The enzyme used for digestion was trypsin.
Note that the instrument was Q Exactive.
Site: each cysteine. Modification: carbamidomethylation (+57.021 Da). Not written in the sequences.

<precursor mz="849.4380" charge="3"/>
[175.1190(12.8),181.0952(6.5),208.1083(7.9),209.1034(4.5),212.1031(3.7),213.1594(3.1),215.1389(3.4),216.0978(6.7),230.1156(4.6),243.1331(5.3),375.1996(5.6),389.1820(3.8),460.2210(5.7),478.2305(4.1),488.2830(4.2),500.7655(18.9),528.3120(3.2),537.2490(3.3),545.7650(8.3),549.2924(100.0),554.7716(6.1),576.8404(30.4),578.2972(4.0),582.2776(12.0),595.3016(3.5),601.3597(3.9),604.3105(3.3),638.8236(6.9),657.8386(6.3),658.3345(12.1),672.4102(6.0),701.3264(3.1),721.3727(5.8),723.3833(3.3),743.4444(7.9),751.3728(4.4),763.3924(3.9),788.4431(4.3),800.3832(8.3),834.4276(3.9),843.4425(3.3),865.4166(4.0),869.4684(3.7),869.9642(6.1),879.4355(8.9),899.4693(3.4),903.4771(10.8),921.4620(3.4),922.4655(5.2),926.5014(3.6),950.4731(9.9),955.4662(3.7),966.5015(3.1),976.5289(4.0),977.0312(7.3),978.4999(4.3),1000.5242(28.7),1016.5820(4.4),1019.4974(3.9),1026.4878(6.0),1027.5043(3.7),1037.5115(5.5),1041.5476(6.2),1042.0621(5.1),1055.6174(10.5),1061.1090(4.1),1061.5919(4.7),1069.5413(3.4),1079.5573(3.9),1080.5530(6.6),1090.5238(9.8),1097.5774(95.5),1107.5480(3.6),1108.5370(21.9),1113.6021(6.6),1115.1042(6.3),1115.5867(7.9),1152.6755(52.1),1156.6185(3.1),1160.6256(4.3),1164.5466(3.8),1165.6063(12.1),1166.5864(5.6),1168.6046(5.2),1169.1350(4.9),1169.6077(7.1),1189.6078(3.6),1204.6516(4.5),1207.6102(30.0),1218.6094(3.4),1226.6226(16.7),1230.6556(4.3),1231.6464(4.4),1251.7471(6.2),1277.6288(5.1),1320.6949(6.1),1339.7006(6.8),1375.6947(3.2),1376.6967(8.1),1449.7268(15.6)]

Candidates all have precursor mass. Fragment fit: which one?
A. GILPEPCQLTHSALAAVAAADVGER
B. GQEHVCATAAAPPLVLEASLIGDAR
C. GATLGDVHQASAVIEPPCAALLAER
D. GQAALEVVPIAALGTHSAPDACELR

Option C, GATLGDVHQASAVIEPPCAALLAER.

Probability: 99%
Peak assignments:
| m/z | ion |
|---|---|
| 175.1190 | y1+ |
| 212.1031 | b3-H2O+ |
| 213.1594 | internal VI |
| 215.1389 | internal TL |
| 230.1156 | b3+ |
| 243.1331 | internal IE |
| 375.1996 | y3+ |
| 488.2830 | y4+ |
| 500.7655 | y9++ |
| 545.7650 | b12-H2O++ |
| 549.2924 | y10++ |
| 554.7716 | b12++ |
| 595.3016 | b13-H2O++ |
| 601.3597 | y5+ |
| 604.3105 | b13++ |
| 672.4102 | y6+ |
| 723.3833 | a8+ |
| 743.4444 | y7+ |
| 751.3728 | b8+ |
| 843.4425 | p-H2O+++ |
| 879.4355 | b9+ |
| 903.4771 | y8+ |
| 950.4731 | b10+ |
| 1000.5242 | y9+ |
| 1019.4974 | b11-H2O+ |
| 1037.5115 | b11+ |
| 1079.5573 | y10-H2O+ |
| 1080.5530 | y10-NH3+ |
| 1090.5238 | b12-H2O+ |
| 1097.5774 | y10+ |
| 1108.5370 | b12+ |
| 1189.6078 | b13-H2O+ |
| 1207.6102 | b13+ |
| 1226.6226 | y11+ |
| 1320.6949 | b14+ |
| 1339.7006 | y12+ |
| 1449.7268 | b15+ |